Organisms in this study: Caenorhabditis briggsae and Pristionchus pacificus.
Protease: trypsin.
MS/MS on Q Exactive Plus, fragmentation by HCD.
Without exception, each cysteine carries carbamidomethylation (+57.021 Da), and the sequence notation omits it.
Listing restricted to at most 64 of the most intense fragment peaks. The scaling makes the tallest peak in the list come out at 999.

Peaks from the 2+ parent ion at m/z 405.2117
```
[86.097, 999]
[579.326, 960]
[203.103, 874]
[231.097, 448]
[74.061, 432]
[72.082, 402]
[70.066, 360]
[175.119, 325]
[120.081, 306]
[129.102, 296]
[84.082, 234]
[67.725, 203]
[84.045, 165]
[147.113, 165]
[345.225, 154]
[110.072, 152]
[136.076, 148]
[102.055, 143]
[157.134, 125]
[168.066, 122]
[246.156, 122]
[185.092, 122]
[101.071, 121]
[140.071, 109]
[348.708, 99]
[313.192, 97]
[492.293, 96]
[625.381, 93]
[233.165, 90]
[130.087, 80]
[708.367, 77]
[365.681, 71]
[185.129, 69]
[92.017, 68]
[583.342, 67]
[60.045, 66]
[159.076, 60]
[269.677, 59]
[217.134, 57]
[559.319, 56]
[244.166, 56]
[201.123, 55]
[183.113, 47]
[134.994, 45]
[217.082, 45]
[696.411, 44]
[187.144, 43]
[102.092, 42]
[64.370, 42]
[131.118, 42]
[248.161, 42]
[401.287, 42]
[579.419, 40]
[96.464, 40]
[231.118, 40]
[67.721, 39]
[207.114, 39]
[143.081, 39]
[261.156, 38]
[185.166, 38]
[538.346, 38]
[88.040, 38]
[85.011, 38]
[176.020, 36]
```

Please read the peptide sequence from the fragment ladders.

The precursor at m/z 405.2117 with charge 2+ has a neutral mass of 808.409 Da.

Starting from water plus a proton (19.018), the y series reads from the C-terminus:
y1 175.119: +156.101 = R
y2 246.156: +71.037 = A
y3 345.225: +99.069 = V
y4 492.293: +147.068 = F
y5 579.326: +87.033 = S
y6 708.367: +129.041 = E
How far from the last y ion to MH+? 101.05 = T

Match: TESFVAR, calculated mass 808.408 Da.

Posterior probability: 98%
Labelled peaks:
60.045 imm. S
72.082 imm. V
74.061 a1+
84.045 imm. E-H2O
102.055 imm. E
120.081 imm. F
175.119 y1+
203.103 a2+
217.082 internal ES
231.097 b2+
246.156 y2+
345.225 y3+
492.293 y4+
579.326 y5+
708.367 y6+